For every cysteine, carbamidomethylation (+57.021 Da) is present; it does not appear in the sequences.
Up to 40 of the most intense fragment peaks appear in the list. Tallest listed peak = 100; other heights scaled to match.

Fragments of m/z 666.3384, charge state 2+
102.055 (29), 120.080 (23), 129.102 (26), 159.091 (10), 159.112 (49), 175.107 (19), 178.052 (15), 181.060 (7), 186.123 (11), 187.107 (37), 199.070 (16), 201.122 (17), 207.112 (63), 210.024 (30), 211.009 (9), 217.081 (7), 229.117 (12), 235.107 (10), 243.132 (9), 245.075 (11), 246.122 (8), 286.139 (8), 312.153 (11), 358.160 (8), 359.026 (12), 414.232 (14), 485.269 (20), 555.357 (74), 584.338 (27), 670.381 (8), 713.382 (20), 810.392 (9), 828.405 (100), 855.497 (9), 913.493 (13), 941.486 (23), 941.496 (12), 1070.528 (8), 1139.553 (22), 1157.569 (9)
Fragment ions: 175.107: y2 +VG, 414.232: b4, 485.269: b5 +A, 584.338: b6 +V, 713.382: b7 +E, 828.405: b8 +D, 941.496: b9 +L, 1070.528: b10 +E, 1157.569: b11 +S, 810.392: b8-H2O, 1139.553: b11-H2O, 913.493: a9, 286.139: int. DAV, 358.160: int. EDL, 102.055: Imm-E
Likeliest peptide: LGKDAVEDLESVG, probability 99%
Calculated mass: 1330.6616 Da | Precursor error: +0.5 ppm | Explained intensity: 39% | Backbone bonds with an ion: 8 of 12 | Protein: Dermcidin (DCD, P81605) | Protein positions: 83-95 | Measured neutral mass: 1330.662 Da | Stretches of unproven order: L1-D4, V12-G13

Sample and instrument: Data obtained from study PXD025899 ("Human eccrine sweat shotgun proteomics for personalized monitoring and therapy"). The sample under study is from Homo sapiens. Sample conditions: material: eccrine sweat; clinical group: healthy. The protease used was trypsin. The instrument used was Q Exactive Plus. Charge deconvolution was applied to those fragments whose charge was readable.